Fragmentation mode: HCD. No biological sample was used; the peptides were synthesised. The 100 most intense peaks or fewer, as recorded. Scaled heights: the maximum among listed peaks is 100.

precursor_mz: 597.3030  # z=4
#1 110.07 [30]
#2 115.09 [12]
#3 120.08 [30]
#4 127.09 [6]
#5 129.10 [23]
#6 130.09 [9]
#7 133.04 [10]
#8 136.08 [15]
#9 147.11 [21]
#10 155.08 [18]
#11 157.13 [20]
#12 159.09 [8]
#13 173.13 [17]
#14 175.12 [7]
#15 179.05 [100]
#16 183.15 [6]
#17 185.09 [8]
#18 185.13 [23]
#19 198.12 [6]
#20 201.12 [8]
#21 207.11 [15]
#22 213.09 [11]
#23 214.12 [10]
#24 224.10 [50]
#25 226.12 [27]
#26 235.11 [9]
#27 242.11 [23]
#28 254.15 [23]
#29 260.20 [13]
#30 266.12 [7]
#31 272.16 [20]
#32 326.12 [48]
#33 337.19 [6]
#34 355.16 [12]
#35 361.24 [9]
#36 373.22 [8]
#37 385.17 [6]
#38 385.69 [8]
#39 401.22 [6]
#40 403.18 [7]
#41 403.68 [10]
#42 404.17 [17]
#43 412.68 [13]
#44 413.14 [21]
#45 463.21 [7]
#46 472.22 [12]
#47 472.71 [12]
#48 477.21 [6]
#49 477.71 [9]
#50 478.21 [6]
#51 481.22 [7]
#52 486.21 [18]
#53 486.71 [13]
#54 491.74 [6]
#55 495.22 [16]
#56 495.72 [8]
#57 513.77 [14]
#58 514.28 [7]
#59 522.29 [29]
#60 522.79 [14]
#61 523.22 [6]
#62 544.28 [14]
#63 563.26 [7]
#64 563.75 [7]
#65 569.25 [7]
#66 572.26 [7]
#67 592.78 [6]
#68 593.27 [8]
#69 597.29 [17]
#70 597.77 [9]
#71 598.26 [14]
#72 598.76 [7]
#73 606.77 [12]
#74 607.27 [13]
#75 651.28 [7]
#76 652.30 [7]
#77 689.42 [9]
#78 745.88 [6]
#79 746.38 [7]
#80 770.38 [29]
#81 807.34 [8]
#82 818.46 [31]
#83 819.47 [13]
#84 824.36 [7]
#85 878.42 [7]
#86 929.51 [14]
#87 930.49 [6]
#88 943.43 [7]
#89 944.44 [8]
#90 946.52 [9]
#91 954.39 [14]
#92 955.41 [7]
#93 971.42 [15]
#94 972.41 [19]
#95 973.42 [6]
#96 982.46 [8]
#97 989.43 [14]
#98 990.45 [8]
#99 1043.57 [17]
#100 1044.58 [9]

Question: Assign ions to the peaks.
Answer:
y1 +K: 147.11
y2 +L: 260.20
y3 +T: 361.24
y6 +TNL: 689.42
y7 +E: 818.46
y8 +Q: 946.52
y9 +P: 1043.57
y9 2+: 522.29
b2 +QH: 266.12
b3 +H: 403.18
b8: 989.43
b8 2+: 495.22
b10 2+ +PG: 572.26
y1-H2O: 129.10
y1-NH3: 130.09
y7-NH3 2+: 401.22
y9-NH3 2+: 513.77
b3-H2O: 385.17
b4-NH3: 523.22
b5-NH3: 651.28
b7-H2O: 824.36
b7-H2O 2+: 412.68
b8-H2O: 971.42
b8-NH3: 972.41
b8-H2O 2+: 486.21
b10-H2O 2+: 563.26
b10-NH3 2+: 563.75
b11-H2O 2+: 606.77
internal PGS-H2O: 224.10
internal PGS: 242.11
internal PQE: 355.16
H immonium: 110.07
F immonium: 120.08
b8-H2O 2+ isotope: 486.71
b8 2+ isotope: 495.72
y9 2+ isotope: 522.79
b11-H2O 2+ isotope: 607.27
y7 isotope: 819.47
b8-NH3 isotope: 973.42
y9 isotope: 1044.58

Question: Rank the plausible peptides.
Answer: QHHHQSSFPGSLPQETNLTLK
Estimated confidence: firm